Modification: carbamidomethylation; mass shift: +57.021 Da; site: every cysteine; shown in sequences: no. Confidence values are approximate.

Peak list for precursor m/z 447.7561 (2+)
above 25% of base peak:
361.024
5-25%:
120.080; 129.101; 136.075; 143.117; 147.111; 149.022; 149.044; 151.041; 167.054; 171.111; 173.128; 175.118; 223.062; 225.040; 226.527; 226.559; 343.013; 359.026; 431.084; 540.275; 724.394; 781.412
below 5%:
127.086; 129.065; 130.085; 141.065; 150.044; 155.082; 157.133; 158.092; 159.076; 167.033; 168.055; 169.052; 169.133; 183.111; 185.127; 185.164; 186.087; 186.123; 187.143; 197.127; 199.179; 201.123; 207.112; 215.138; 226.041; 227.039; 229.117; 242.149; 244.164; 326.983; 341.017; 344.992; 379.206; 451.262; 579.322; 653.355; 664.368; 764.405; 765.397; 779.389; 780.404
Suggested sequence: LGALTYTR - very likely, 95%
Formula: C40H67N11O12 | Calculated monoisotopic mass: 893.4971 Da | Precursor mass error: +0.6 ppm | Cleavages seen: 5 of 7 | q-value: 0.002 | Precursor neutral mass: 893.498 Da | Order not fixed by the main ion series: T5-T7
Peak assignments: 136.075 [imm Y] | 175.118 [y1] | 781.412 [y7] | 171.111 [b2] | 143.117 [a2] | 540.275 [y4] | 724.394 [y6] | 158.092 [y1-NH3] | 653.355 [y5] | 242.149 [b3]

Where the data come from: The sample: material: tomb wall material. The proteins had been digested by trypsin. Precursors were fragmented using HCD; instrument: Orbitrap Exploris 480.